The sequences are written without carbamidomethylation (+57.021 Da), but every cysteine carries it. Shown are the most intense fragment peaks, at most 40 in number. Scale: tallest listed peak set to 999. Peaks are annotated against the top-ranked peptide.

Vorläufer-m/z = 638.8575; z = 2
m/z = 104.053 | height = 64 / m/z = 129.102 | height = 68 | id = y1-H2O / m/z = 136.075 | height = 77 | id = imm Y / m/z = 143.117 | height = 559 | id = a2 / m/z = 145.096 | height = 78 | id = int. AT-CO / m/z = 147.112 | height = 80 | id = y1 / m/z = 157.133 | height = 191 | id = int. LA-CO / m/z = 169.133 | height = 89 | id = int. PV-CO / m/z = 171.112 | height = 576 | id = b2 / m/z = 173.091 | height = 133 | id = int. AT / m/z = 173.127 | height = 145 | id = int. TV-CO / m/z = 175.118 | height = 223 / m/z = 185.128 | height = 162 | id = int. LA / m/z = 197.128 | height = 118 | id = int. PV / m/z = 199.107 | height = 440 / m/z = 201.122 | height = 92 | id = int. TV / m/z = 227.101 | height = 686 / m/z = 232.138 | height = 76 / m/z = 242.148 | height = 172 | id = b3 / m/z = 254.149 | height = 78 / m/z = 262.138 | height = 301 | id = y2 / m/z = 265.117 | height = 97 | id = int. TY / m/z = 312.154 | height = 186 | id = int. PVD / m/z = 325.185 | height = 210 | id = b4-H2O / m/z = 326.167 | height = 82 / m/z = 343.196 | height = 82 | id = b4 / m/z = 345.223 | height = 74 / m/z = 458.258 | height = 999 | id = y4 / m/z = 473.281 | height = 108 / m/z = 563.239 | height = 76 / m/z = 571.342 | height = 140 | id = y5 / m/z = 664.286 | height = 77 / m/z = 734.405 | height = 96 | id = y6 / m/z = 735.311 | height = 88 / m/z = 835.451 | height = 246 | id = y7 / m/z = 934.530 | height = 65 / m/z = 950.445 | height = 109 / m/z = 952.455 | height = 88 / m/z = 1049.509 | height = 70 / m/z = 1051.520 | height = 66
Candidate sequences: {"GLATVTYLPVDK": "99%"}
Chemical formula: C59H97N13O18 | Theoretical neutral mass: 1275.7075 Da | Error: -5.5 ppm | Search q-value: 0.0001 | Protein: Cysteine desulfurase IscS (iscS, A0A0K2GIC1) | Taxon: Nitrospira moscoviensis | Residues whose order the peaks leave open: G1-L2, P9-V10

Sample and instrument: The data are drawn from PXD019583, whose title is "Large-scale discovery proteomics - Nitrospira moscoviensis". The sample analysed here came from Nitrospira moscoviensis. Experimental condition: run type: fraction series; strain: M-1; genome: NZ_CP011801.1; material: cells; medium: NOB mineral salts medium with nitrite; setting: membrane bioreactor, steady state; extract: soluble protein fraction, high pH reversed-phase fractionated; fraction: high pH fraction 4. The enzyme used for digestion was trypsin. MS used: Q Exactive.